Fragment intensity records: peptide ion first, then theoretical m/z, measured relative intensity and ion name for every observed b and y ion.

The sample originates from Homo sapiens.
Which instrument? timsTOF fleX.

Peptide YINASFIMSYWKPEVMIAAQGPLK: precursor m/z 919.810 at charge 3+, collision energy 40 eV
1. 277.1547 535 b2
2. 357.2496 244 y3
3. 391.1976 724 b3
4. 414.2711 936 y4
5. 462.2347 543 b4
6. 542.3297 425 y5
7. 549.2667 401 b5
8. 613.3668 684 y6
9. 627.3497 897 y12 2+
10. 684.4039 346 y7
11. 691.3972 629 y13 2+
12. 696.3351 582 b6
13. 784.4369 991 y14 2+
14. 797.4880 519 y8
15. 809.4192 409 b7
16. 865.9160 543 b14 2+
17. 865.9686 606 y15 2+
18. 909.4846 645 y16 2+
19. 915.4502 574 b15 2+
20. 928.5284 362 y9
21. 940.4597 362 b8
22. 975.0048 810 y17 2+
23. 980.9705 338 b16 2+
24. 1027.4917 401 b9
25. 1027.5969 669 y10
26. 1031.5469 598 y18 2+
27. 1037.5125 401 b17 2+
28. 1073.0310 999 b18 2+
29. 1105.0811 795 y19 2+
30. 1148.5970 582 y20 2+
31. 1156.6394 338 y11
32. 1184.1156 669 y21 2+
33. 1190.5551 338 b10
34. 1241.1371 700 y22 2+
35. 1253.6923 503 y12
36. 1297.6791 551 y23 2+
37. 1376.6344 173 b11
38. 1381.7872 511 y13

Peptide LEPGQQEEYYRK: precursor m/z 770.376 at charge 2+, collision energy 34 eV
1. 243.1339 710 b2
2. 466.2773 430 y3
3. 525.2667 307 b5
4. 629.3406 403 y4
5. 653.3253 570 b6
6. 758.3832 464 y5
7. 782.3679 421 b7
8. 887.4258 999 y6
9. 911.4105 701 b8
10. 1015.4843 596 y7
11. 1143.5430 421 y8
12. 1200.5643 500 y9
13. 1237.5371 263 b10
14. 1297.6172 543 y10

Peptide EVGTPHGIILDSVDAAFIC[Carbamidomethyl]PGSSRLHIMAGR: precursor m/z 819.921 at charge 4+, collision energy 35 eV
1. 387.1874 532 b4
2. 434.2180 618 y4
3. 452.7480 815 b9 2+
4. 477.2767 664 y8 2+
5. 547.3021 309 y5
6. 566.8035 710 b11 2+
7. 592.8195 532 y11 2+
8. 610.3195 795 b12 2+
9. 641.3459 730 y12 2+
10. 678.3206 467 b7
11. 717.3672 723 b14 2+
12. 721.3612 999 y13 2+
13. 752.8857 592 b15 2+
14. 777.9032 638 y14 2+
15. 788.4043 638 b16 2+
16. 791.4046 697 b8
17. 851.4374 848 y15 2+
18. 861.9385 375 b17 2+
19. 886.9560 572 y16 2+
20. 904.4887 322 b9
21. 918.4805 506 b18 2+
22. 922.4745 342 y17 2+
23. 979.9880 289 y18 2+
24. 998.4958 447 b19 2+
25. 1017.5728 329 b10
26. 1029.5222 335 y19 2+
27. 1132.5997 309 b11
28. 1184.6317 651 y11
29. 1187.0938 427 y22 2+
30. 1219.6317 197 b12
31. 1575.8013 243 b16

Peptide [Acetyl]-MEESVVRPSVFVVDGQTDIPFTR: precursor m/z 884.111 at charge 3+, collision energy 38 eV
1. 276.1666 53 y2
2. 303.1009 254 b2
3. 423.2350 317 y3
4. 432.1435 375 b3
5. 519.1755 507 b4
6. 520.2878 671 y4
7. 575.2804 402 y10 2+
8. 578.7870 735 b10 2+
9. 618.2440 624 b5
10. 624.8146 433 y11 2+
11. 633.3719 375 y5
12. 652.3212 660 b11 2+
13. 674.3488 402 y12 2+
14. 701.8554 999 b12 2+
15. 717.3124 544 b6
16. 748.3988 301 y6
17. 751.3896 307 b13 2+
18. 797.4172 143 y14 2+
19. 808.9031 439 b14 2+
20. 849.4465 909 y7
21. 873.4135 523 b7
22. 889.4596 412 y16 2+
23. 951.9669 386 b17 2+
24. 967.5101 460 y17 2+
25. 977.5051 127 y8
26. 1017.0444 396 y18 2+
27. 1034.5265 708 y9
28. 1057.4983 58 b9
29. 1066.5786 375 y19 2+
30. 1110.0946 259 y20 2+
31. 1149.5535 613 y10
32. 1156.5667 217 b10
33. 1174.6158 465 y21 2+
34. 1248.6219 476 y11
35. 1303.6351 333 b11
36. 1347.6903 328 y12
37. 1402.7035 307 b12
38. 1494.7587 180 y13
39. 1501.7720 280 b13
40. 1616.7988 433 b14

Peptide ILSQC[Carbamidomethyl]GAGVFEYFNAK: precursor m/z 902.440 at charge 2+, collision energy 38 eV
1. 227.1754 571 b2
2. 332.1928 897 y3
3. 442.2660 805 b4
4. 479.2613 907 y4
5. 602.2966 724 b5
6. 642.3246 622 y5
7. 659.3181 408 b6
8. 730.3552 591 b7
9. 771.3672 999 y6
10. 787.3767 275 b8
11. 886.4451 326 b9
12. 918.4356 785 y7
13. 1017.5040 520 y8
14. 1033.5135 540 b10
15. 1074.5255 357 y9
16. 1145.5626 428 y10
17. 1202.5841 347 y11
18. 1325.6195 428 b12
19. 1362.6147 398 y12
20. 1472.6879 357 b13
21. 1577.7053 214 y14

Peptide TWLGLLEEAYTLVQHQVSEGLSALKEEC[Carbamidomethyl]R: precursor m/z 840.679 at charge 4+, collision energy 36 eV
1. 288.1343 732 b2
2. 335.1496 208 y2
3. 401.2183 574 b3
4. 458.2398 700 b4
5. 464.1922 385 y3
6. 571.3239 999 b5
7. 593.2348 216 y4
8. 646.3192 303 y11 2+
9. 684.4079 212 b6
10. 689.8352 303 y12 2+
11. 721.3298 173 y5
12. 813.4505 417 b7
13. 834.4138 271 y6
14. 871.9282 393 y15 2+
15. 877.9592 260 b15 2+
16. 905.4509 161 y7
17. 935.9575 268 y16 2+
18. 942.4931 252 b8
19. 985.4916 47 y17 2+
20. 991.5227 315 b17 2+
21. 1013.5302 216 b9
22. 1042.0337 283 y18 2+
23. 1092.5575 346 y19 2+
24. 1162.5885 173 y10
25. 1174.0892 460 y20 2+
26. 1176.5935 551 b10
27. 1209.6078 43 y21 2+
28. 1228.1288 39 b22 2+
29. 1274.1290 161 y22 2+
30. 1338.6503 346 y23 2+
31. 1378.6631 252 y12
32. 1477.7316 83 y13

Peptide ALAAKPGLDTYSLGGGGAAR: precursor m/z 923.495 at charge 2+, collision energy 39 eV
1. 256.1656 813 b3
2. 327.2027 783 b4
3. 455.2976 999 b5
4. 658.3631 705 y8
5. 722.4559 108 b8
6. 837.4829 343 b9
7. 1009.5062 548 y11
8. 1358.7314 118 b14
9. 1391.6914 245 y15

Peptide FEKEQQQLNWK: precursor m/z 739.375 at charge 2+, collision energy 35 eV
1. 534.2559 999 b4
2. 662.3144 423 b5
3. 790.3730 371 b6
4. 816.4363 628 y6
5. 944.4948 768 y7
6. 1145.5586 602 b9
7. 1331.6378 166 b10

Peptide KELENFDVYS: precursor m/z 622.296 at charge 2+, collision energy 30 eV
1. 269.1132 286 y2
2. 483.2086 160 y4
3. 500.2715 261 b4
4. 614.3144 305 b5
5. 761.3828 110 b6
6. 876.4098 270 b7
7. 975.4782 999 b8
8. 1138.5415 85 b9

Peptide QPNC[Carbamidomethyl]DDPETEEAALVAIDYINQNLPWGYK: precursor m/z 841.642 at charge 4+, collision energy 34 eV
1. 310.1761 198 y2
2. 325.6685 202 y5 2+
3. 340.1616 130 b3
4. 367.1976 106 y3
5. 503.2613 232 y8 2+
6. 553.2769 228 y4
7. 560.2827 128 y9 2+
8. 615.2191 143 b5
9. 616.8248 176 y10 2+
10. 650.3297 999 y5
11. 698.3564 117 y11 2+
12. 730.2461 558 b6
13. 755.8699 226 y12 2+
14. 763.4138 482 y6
15. 812.4119 159 y13 2+
16. 827.2988 132 b7
17. 847.9305 400 y14 2+
18. 877.4567 195 y7
19. 897.4647 284 y15 2+
20. 954.0067 200 y16 2+
21. 956.3414 152 b8
22. 989.5253 176 y17 2+
23. 1005.5153 87 y8
24. 1025.0438 109 y18 2+
25. 1057.3892 119 b9
26. 1089.5652 172 y19 2+
27. 1119.5582 417 y9
28. 1154.0864 287 y20 2+
29. 1186.4318 115 b10
30. 1204.6102 109 y21 2+
31. 1232.6422 304 y10
32. 1315.4742 174 b11
33. 1386.5115 104 b12
34. 1395.7056 137 y11
35. 1457.5486 54 b13
36. 1510.7325 93 y12
37. 1623.8165 70 y13
38. 1669.7010 150 b15

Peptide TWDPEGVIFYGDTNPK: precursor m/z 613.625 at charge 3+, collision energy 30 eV
1. 397.6876 160 y7 2+
2. 403.1612 197 b3
3. 459.2562 124 y4
4. 471.2218 354 y8 2+
5. 574.2831 173 y5
6. 629.2566 76 b5
7. 631.3046 557 y6
8. 686.2780 457 b6
9. 776.3699 257 y14 2+
10. 785.3464 999 b7
11. 794.3679 415 y7
12. 898.4305 248 b8
13. 941.4363 327 y8
14. 1045.4989 203 b9
15. 1054.5204 272 y9
16. 1153.5887 203 y10